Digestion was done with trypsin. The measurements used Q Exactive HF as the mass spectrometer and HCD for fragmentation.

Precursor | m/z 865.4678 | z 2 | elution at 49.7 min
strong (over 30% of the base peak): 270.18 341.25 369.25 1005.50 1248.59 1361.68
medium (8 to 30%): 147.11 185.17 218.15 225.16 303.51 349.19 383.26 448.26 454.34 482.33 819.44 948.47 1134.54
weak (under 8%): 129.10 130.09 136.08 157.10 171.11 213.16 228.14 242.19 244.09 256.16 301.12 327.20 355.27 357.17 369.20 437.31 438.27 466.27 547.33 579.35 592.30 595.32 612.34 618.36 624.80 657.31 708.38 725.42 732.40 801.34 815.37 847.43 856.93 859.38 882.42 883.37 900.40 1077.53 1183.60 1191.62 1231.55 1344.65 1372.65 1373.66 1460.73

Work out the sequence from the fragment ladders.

The precursor ion at m/z 865.4678 carries charge 2+, so its neutral mass is 1728.921 Da.

y series, read from the C-terminus, starting from water plus a proton (19.018):
y1 147.11: +128.09 = K
y2 218.15: +71.04 = A
y3 349.19: +131.04 = M
y4 448.26: +99.07 = V
y5 547.33: +99.07 = V
y6 618.36: +71.03 = A
y7 732.40: +114.04 = N
y8 819.44: +87.04 = S
y9 948.47: +129.03 = E
y10 1005.50: +57.03 = G
y11 1134.54: +129.04 = E
y12 1248.59: +114.05 = N
y13 1361.68: +113.09 = L/I
y14 1460.73: +99.05 = V
The whole peptide (MH+) lies 269.20 above the last y ion, matching a gap (could be L/I + R, in either order)

b series read N-terminus first; origin at a proton (1.007):
b? 157.10: +156.09 = a gap (could be R, or G + V, in either order)
b? 270.18: +113.08 = L/I
b? 369.25: +99.07 = V
b? 482.33: +113.08 = L/I
b? 725.42: +243.09 = a gap (could be D + Q, or E + N, or G + W, in either order)
b? 1183.60: +458.18 = residues left unassigned

What the steps support is [gap 156.09]LVLNEGESNAVVMAK; they leave the rest open. Any L could be I.

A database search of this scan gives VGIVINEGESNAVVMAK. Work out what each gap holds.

Gap 156.09 -> VG (156.090)
Peptide mass: 1728.908 Da (calculated).

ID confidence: strong, 90%
Identified fragments: 129.10 a2, 130.09 y1-17, 147.11 y1, 157.10 b2, 171.11 int. GI, 185.17 int. IV-28, 213.16 int. IV, 218.15 y2, 228.14 int. IN, 242.19 a3, 244.09 int. NE, 270.18 b3, 301.12 int. NEG, 327.20 int. VIN, 341.25 a4, 349.19 y3, 357.17 int. INE, 369.25 b4, 383.26 int. GIVI, 448.26 y4, 454.34 a5, 482.33 b5, 547.33 y5, 579.35 b6-17, 618.36 y6, 624.80 y12^2, 725.42 b7, 732.40 y7, 819.44 y8, 948.47 y9, 1005.50 y10, 1134.54 y11, 1183.60 b12, 1231.55 y12-17, 1248.59 y12, 1344.65 y13-17, 1361.68 y13, 1460.73 y14